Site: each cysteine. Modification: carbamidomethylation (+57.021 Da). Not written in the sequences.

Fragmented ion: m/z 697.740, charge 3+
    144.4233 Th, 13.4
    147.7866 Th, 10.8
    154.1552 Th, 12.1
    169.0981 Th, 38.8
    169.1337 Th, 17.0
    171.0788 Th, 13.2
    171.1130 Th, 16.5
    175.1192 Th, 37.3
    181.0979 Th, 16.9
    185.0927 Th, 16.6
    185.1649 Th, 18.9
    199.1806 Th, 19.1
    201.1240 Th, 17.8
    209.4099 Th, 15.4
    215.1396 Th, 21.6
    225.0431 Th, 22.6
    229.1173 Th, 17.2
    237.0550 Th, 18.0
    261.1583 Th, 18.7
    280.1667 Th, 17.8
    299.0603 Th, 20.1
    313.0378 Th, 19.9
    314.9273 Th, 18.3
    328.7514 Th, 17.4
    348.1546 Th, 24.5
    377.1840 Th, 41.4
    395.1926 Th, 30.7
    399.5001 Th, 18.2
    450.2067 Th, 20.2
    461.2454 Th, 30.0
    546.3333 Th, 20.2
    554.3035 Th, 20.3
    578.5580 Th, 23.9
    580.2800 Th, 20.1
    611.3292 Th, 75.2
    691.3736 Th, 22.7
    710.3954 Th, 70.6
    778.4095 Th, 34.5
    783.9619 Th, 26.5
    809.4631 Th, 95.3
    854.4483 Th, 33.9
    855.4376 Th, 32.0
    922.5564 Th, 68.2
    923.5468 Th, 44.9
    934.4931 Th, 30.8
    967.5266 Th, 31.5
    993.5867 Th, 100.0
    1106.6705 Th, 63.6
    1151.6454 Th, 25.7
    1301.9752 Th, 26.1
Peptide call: QPVSIPSYLLAIVVGHLER
Probability correct: 0.99
Chemical formula: C97H159N25O26
Backbone bonds with an ion: 9 of 18
Residues whose order the peaks leave open: Q1-I5, P6-L9, H16-E18
Peak identities:
m/z 175.1192: y(1)+
m/z 185.0927: internal PS
m/z 201.1240: internal SI
m/z 348.1546: internal PSY
m/z 395.1926: b(4)-NH3+
m/z 554.3035: y(4)+
m/z 611.3292: y(5)+
m/z 691.3736: b(7)-H2O+
m/z 710.3954: y(6)+
m/z 783.9619: y(14)++
m/z 809.4631: y(7)+
m/z 854.4483: b(8)-H2O+
m/z 855.4376: b(8)-NH3+
m/z 922.5564: y(8)+
m/z 967.5266: b(9)-H2O+
m/z 993.5867: y(9)+
m/z 1106.6705: y(10)+
m/z 1151.6454: b(11)-H2O+

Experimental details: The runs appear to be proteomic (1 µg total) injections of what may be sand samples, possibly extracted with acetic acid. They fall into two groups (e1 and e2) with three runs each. Proteolytic enzyme: trypsin. The technique used to fragment the peptides was HCD.